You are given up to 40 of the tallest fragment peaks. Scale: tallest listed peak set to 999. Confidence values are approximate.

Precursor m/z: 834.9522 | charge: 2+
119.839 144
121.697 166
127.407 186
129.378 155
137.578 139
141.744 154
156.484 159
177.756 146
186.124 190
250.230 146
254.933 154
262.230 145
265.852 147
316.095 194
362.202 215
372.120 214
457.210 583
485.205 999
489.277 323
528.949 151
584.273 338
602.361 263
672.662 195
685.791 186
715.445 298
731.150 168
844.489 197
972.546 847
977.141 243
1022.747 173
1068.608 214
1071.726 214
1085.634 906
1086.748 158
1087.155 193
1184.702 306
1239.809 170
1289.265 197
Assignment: C[Pyro-carbamidomethyl]IDLVIQELINTVR, probability 0.70; or other, probability 0.30
Peak annotations:
b3 372.120
a4 457.210
b4 485.205
y4 489.277
b5 584.273
y5 602.361
y6 715.445
y7 844.489
y8 972.546
y9-NH3 1068.608
y9 1085.634
y10 1184.702

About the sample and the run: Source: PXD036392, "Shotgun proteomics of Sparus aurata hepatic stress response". Organism: Sparus aurata. Experimental condition: material: liver; trial: net handling; time: 45 days. The peptides result from digestion with trypsin. Mass spectrometer used: Q Exactive.